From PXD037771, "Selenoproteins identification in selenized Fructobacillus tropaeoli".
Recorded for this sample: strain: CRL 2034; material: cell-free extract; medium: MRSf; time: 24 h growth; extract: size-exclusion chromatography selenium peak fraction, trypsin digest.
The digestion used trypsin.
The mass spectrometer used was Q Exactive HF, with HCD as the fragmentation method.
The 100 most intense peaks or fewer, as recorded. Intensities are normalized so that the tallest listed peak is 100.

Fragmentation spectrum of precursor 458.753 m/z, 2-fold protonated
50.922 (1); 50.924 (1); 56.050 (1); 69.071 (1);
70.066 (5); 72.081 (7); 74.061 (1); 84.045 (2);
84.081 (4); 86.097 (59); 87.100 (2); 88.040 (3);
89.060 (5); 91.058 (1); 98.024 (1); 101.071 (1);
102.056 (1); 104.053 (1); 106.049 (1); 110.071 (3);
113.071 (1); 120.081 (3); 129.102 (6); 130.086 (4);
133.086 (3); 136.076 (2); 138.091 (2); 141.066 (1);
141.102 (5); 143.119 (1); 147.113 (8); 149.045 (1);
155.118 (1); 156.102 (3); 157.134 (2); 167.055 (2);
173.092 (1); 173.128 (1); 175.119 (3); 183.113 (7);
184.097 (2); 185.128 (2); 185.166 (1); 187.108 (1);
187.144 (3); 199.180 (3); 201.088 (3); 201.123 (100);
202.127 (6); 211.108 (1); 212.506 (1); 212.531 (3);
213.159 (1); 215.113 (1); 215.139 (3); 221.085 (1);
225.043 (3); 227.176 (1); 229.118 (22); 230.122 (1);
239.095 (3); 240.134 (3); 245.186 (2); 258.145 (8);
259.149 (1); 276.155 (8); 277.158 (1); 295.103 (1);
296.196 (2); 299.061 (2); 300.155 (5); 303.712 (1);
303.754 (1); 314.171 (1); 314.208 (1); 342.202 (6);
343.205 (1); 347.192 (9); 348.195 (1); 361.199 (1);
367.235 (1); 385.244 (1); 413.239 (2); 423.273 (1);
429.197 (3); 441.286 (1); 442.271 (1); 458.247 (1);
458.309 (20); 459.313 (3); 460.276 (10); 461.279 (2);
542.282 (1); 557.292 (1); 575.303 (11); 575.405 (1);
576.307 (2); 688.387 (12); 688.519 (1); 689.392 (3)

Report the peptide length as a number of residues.
A total of 8 residues.

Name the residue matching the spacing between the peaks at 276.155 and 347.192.
The gap equals 71.037 and corresponds to alanine (A), which has a residue mass of 71.037.

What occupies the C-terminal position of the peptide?
Lysine, K.

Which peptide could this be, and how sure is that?
DLLDLAEK
Assignment confidence: 98%

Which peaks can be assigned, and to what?
immonium E-H2O (84.045) | immonium K-NH3 (84.081) | immonium L/I (86.097) | immonium L/I+i (87.100) | a1 (88.040) | immonium E (102.056) | y1-H2O (129.102) | y1-NH3 (130.086) | y1 (147.113) | internal LA-CO (157.134) | internal AE-CO (173.092) | internal LA (185.128) | internal LL-CO (199.180) | internal AE (201.088) | a2 (201.123) | a2+i (202.127) | b2-H2O (211.108) | internal LL (227.176) | b2 (229.118) | b2+i (230.122) | y2-H2O (258.145) | y2-H2O+i (259.149) | y2 (276.155) | y2+i (277.158) | internal DLA (300.155) | internal LAE (314.171) | a3 (314.208) | b3 (342.202) | b3+i (343.205) | y3 (347.192) | y3+i (348.195) | internal LDLA (413.239) | internal DLAE (429.197) | y5-H2O (557.292) | y5 (575.303) | y5+i (576.307) | y6 (688.387) | y6+i (689.392)

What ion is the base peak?
The identity of the m/z 201.123 peak is a2: the first 2 residues (DL), charge 1+, minus CO.

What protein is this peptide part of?
UvrABC system protein C (uvrC, A0ABM9MZ96), residues 339 to 346.

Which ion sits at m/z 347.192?
m/z 347.192 is labelled y3, which refers to the last 3 residues (AEK), charge 1+.